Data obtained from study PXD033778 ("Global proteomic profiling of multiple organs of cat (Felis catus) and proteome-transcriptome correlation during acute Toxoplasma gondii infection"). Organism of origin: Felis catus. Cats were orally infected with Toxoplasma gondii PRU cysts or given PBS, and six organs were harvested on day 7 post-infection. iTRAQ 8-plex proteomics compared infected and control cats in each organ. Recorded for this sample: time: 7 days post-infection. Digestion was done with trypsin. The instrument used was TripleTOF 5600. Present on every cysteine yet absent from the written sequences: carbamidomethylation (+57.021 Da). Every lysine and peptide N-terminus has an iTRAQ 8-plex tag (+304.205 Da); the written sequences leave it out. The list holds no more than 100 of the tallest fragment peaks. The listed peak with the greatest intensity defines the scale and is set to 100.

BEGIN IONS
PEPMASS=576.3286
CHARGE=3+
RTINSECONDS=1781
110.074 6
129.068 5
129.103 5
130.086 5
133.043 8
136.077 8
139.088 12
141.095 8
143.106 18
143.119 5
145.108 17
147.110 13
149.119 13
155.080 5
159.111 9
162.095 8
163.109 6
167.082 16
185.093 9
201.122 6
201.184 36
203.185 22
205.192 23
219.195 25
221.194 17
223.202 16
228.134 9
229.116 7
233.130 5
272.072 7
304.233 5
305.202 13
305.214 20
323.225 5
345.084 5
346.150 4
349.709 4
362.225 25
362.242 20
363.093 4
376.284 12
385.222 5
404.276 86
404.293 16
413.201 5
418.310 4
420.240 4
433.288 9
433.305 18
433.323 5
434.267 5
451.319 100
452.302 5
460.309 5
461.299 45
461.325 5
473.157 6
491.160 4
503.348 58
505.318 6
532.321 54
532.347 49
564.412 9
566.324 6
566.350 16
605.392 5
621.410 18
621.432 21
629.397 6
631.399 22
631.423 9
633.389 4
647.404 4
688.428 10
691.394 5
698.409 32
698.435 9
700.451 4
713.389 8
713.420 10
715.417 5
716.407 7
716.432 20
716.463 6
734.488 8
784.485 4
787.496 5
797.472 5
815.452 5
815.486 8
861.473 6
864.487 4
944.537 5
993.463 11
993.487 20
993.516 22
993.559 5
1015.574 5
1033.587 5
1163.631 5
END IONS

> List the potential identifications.
VVQCSDLGLK (90%)

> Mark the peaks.
ion	m/z
y1	451.319
y2	564.412
y3	621.432
b1	404.276
b2	503.348
b3	631.399
b6	993.487
y1-18	433.305
a1	376.284
int. CSD-18	345.084
int. CSD	363.093
imm C(cam)	133.043
cleaved tag	305.214